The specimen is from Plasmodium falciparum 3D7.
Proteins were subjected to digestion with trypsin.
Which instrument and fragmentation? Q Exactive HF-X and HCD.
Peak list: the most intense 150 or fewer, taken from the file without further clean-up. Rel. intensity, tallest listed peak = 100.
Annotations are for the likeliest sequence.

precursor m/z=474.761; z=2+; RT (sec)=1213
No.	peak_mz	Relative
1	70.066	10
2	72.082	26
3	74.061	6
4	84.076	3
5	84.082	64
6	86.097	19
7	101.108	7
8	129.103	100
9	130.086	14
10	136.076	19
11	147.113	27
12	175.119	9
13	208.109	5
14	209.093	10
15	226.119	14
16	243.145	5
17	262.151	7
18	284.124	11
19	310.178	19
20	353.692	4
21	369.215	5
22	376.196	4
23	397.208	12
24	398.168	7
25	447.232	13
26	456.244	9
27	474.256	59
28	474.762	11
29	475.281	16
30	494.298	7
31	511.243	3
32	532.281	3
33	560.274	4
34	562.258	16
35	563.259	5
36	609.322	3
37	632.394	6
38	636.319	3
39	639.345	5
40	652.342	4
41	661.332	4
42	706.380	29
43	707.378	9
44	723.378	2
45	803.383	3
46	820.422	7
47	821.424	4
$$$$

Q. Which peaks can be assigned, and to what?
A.
mz,ion
70.07,P immonium
84.08,K-NH3 immonium
86.10,L/I immonium
101.11,a1
129.10,y1-H2O
130.09,y1-NH3
136.08,Y immonium
147.11,y1
226.12,b2-NH3
243.15,b2
284.12,internal PDA
310.18,y2
353.69,y6^2+
397.21,internal PDAI
398.17,internal NPDA
474.76,parent^2+
494.30,y4
560.27,internal PDAIY
609.32,y5
639.35,b6
706.38,y6
707.38,y6 isotope
803.38,y7-NH3
820.42,y7
821.42,y7 isotope

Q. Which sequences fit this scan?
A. {"KNPDAIYK": "99%"}